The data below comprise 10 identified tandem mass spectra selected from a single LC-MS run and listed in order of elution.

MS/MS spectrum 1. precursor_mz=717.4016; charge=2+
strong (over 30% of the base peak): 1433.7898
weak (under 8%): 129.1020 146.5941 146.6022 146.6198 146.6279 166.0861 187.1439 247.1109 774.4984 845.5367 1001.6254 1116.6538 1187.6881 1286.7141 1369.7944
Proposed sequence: VM(+15.99)ADGVAPVFKKR (0.90)
Mods: oxidation on M2
Calculated monoisotopic mass: 1432.7861 Da
Backbone bonds with an ion: 5 of 12
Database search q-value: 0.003
Stretches of unproven order: V1-M2, G5-V6, P8-R13
Fragment assignments: prec at 1433.7898, y11 at 1187.6881, y9 at 1001.6254, y7 at 845.5367, y6 at 774.4984, y10 at 1116.6538, b2 at 247.1109

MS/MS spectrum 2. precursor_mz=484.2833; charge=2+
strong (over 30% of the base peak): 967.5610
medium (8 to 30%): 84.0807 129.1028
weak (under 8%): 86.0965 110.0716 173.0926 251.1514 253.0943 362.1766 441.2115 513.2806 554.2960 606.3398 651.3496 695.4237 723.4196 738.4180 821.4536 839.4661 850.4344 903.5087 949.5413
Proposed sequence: KTALIHDGL (0.90)
Mods: none
Calculated monoisotopic mass: 966.5498 Da
Backbone bonds with an ion: 4 of 8
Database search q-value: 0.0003
Stretches of unproven order: A3-L4, H6-L9
Fragment assignments: prec at 967.5610, immonium K-17 at 84.0807, immonium H at 110.0716, y4 at 441.2115, y8 at 839.4661, immonium L/I at 86.0965, y7 at 738.4180, y5 at 554.2960, y8-18 at 821.4536

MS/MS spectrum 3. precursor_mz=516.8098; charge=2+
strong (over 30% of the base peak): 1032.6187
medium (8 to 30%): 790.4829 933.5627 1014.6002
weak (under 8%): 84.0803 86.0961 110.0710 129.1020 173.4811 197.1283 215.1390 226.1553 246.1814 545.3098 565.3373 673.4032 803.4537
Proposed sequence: ELPKYGVKV (0.90)
Mods: none
Calculated monoisotopic mass: 1031.6015 Da
Backbone bonds with an ion: 3 of 8
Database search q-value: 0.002
Stretches of unproven order: E1-L2, P3-K4, Y5-V7, K8-V9
Fragment assignments: y7 at 790.4829, a2 at 215.1390, immonium K-17 at 84.0803, immonium L/I at 86.0961, y2 at 246.1814, y5 at 565.3373

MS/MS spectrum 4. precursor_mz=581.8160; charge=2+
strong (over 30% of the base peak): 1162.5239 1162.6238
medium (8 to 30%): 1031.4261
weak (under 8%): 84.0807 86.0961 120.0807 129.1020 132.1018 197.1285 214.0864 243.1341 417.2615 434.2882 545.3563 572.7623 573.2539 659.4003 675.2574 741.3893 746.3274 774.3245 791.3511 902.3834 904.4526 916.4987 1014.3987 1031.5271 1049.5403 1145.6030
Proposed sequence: RLFKNQEDL (0.90)
Mods: none
Calculated monoisotopic mass: 1161.6142 Da
Backbone bonds with an ion: 5 of 8
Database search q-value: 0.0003
Stretches of unproven order: R1-F3, Q6-E7
Fragment assignments: prec at 1162.6238, b8 at 1031.5271, b3 at 417.2615, b7 at 916.4987, immonium F at 120.0807, immonium L/I at 86.0961, b4 at 545.3563, y1 at 132.1018, immonium K-17 at 84.0807, b5 at 659.4003

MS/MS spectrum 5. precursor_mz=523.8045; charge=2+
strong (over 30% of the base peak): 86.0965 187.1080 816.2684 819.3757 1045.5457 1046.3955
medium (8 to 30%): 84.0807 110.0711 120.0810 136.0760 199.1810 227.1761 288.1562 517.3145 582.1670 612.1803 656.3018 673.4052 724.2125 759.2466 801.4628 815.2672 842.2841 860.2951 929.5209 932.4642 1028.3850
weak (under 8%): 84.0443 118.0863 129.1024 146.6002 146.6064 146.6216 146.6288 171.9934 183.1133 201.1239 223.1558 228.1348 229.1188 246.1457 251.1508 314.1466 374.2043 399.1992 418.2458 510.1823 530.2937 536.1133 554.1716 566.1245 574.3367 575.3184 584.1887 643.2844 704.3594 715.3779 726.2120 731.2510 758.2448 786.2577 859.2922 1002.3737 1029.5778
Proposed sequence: KAFAVGVQQV (0.90)
Mods: none
Calculated monoisotopic mass: 1045.5920 Da
Backbone bonds with an ion: 6 of 9
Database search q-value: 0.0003
Stretches of unproven order: K1-A4
Fragment assignments: b7 at 673.4052, b9 at 929.5209, b8 at 801.4628, b5 at 517.3145, immonium F at 120.0810, immonium K-17 at 84.0807, y2-17 at 229.1188, b6 at 574.3367, y2-18 at 228.1348, immonium Q-17 at 84.0443, y5 at 530.2937, y2 at 246.1457, b2-17 at 183.1133, b4 at 418.2458, y3 at 374.2043, y1 at 118.0863

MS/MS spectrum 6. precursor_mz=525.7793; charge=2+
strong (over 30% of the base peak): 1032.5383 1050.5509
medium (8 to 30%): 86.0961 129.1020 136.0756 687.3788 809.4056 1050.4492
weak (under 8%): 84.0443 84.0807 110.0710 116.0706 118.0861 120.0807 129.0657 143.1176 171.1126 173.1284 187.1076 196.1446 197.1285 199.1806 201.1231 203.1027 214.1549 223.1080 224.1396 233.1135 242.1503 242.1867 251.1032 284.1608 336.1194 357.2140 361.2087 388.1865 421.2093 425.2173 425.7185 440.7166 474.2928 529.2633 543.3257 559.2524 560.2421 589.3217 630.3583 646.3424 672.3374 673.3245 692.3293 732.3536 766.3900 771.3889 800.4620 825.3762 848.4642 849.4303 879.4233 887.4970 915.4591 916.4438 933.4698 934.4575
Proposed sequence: QIYGDIKDV (0.99)
Mods: none
Calculated monoisotopic mass: 1049.5393 Da
Backbone bonds with an ion: 7 of 8
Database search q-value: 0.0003
Stretches of unproven order: Q1-I2
Fragment assignments: prec at 1050.5509, immonium Y at 136.0756, y7 at 809.4056, immonium L/I at 86.0961, y6 at 646.3424, a2 at 214.1549, b5-18 at 559.2524, internal YGD at 336.1194, y3 at 361.2087, y4 at 474.2928, immonium K-17 at 84.0807, b8-17 at 916.4438, b8-18 at 915.4591, b8 at 933.4698, y1 at 118.0861, b2 at 242.1503, b2-18 at 224.1396, immonium Q-17 at 84.0443, y2 at 233.1135, y5 at 589.3217, b6-17 at 673.3245, b6-18 at 672.3374, b3-17 at 388.1865, internal DIK at 357.2140

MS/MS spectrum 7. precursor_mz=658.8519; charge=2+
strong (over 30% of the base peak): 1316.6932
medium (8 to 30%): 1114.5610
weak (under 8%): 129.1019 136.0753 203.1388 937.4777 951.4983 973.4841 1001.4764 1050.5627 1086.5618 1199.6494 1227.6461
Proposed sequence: KTM(+15.99)KGFEYILA (0.90)
Mods: oxidation on M3
Calculated monoisotopic mass: 1315.6846 Da
Backbone bonds with an ion: 3 of 10
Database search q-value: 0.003
Stretches of unproven order: K1-Y8
Fragment assignments: prec at 1316.6932, b9 at 1114.5610, a9 at 1086.5618, b8 at 1001.4764, b10 at 1227.6461, b9-64 at 1050.5627, a8 at 973.4841, a10 at 1199.6494, immonium Y at 136.0753, y2 at 203.1388, b8-64 at 937.4777

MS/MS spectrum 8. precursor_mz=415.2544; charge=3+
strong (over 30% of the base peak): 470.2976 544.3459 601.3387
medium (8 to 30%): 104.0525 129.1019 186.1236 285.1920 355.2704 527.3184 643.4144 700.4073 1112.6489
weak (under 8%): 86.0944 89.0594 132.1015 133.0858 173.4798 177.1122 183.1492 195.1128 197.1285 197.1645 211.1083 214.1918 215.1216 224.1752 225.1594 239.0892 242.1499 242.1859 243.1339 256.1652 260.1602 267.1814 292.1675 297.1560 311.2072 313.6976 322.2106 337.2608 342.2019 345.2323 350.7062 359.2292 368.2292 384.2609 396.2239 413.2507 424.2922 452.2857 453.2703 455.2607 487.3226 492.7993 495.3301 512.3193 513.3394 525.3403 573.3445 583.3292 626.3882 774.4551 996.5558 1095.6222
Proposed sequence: KLLDMVGKVQI (0.99)
Mods: none
Calculated monoisotopic mass: 1242.7370 Da
Backbone bonds with an ion: 9 of 10
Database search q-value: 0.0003
Stretches of unproven order: K1-L2
Fragment assignments: b5 at 601.3387, y5 at 544.3459, b4 at 470.2976, b10 at 1112.6489, y6 at 643.4144, immonium M at 104.0525, y5-17 at 527.3184, internal GK at 186.1236, b3 at 355.2704, internal VGK at 285.1920, b6 at 700.4073, immonium L/I at 86.0944, y2-18 at 242.1499, y1 at 132.1015, y3-17 at 342.2019, internal GKVQ at 413.2507, y2-17 at 243.1339, a5 at 573.3445, b4-18 at 452.2857, y2 at 260.1602, internal VGKV at 384.2609, y3 at 359.2292, y6^2 at 322.2106, b5-18 at 583.3292, b10-17 at 1095.6222, y4 at 487.3226, b2-18 at 224.1752, y6-17 at 626.3882, b3-18 at 337.2608, y7 at 774.4551, b4-17 at 453.2703, b6^2 at 350.7062, b2-17 at 225.1594, b5-18^2 at 292.1675, y6-17^2 at 313.6976, b9^2 at 492.7993, b2 at 242.1859, a2 at 214.1918

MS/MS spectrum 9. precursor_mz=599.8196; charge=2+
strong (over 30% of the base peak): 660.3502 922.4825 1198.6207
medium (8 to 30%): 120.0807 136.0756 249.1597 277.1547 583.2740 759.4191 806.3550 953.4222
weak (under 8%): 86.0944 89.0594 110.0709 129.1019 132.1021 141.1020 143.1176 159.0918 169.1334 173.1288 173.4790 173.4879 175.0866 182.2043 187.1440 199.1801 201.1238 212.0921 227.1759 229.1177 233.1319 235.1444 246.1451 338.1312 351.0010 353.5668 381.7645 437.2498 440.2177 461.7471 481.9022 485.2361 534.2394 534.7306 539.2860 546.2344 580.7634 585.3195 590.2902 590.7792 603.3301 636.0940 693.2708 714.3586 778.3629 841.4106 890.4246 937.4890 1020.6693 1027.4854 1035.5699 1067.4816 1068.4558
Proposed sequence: YLYVGPSLRM (0.99)
Mods: none
Calculated monoisotopic mass: 1197.6216 Da
Backbone bonds with an ion: 5 of 9
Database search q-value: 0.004
Stretches of unproven order: P6-M10
Fragment assignments: y6 at 660.3502, y8 at 922.4825, y7 at 759.4191, immonium Y at 136.0756, a2 at 249.1597, b2 at 277.1547, y5 at 603.3301, b3 at 440.2177, immonium L/I at 86.0944, b4 at 539.2860, y9 at 1035.5699, y5-18 at 585.3195, y8^2 at 461.7471

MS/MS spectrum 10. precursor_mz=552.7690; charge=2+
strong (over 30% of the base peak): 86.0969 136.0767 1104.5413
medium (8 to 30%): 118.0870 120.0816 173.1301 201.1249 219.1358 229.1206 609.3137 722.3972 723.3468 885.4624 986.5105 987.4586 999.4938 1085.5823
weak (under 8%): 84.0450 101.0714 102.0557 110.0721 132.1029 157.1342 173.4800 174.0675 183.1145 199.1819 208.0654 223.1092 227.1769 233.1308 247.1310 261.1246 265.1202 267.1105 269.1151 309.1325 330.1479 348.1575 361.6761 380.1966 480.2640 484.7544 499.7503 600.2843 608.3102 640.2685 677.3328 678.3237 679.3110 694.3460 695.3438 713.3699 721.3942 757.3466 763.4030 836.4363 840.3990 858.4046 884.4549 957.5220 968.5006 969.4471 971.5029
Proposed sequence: LSFPYSYEV (0.99)
Mods: none
Calculated monoisotopic mass: 1103.5175 Da
Backbone bonds with an ion: 6 of 8
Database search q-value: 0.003
Stretches of unproven order: L1-S2, P4-Y5
Fragment assignments: immonium L/I at 86.0969, immonium Y at 136.0767, y1 at 118.0870, y2-18 at 229.1206, b8 at 987.4586, immonium F at 120.0816, b2 at 201.1249, a2 at 173.1301, b5 at 608.3102, immonium E at 102.0557, b6 at 695.3438, y6 at 757.3466, immonium E-18 at 84.0450, b7-18 at 840.3990, b8-18 at 969.4471, b2-18 at 183.1145, internal PYS at 348.1575, internal PYS-18 at 330.1479, internal PYSYE at 640.2685, b7 at 858.4046, b6-18 at 677.3328, y2 at 247.1310

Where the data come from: The sample originates from Homo sapiens. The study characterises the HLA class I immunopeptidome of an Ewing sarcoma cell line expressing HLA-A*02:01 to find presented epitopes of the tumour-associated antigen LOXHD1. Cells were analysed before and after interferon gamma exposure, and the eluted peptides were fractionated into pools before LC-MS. The sample: run type: fraction series; strain: SK-N-MC expressing HLA-A*02:01; material: cells; health: Ewing sarcoma; treatment: untreated; extract: HLA class I peptides (bb7.2 immunoprecipitation); fraction: 7. Protease: none. Spectrometer: Orbitrap Fusion.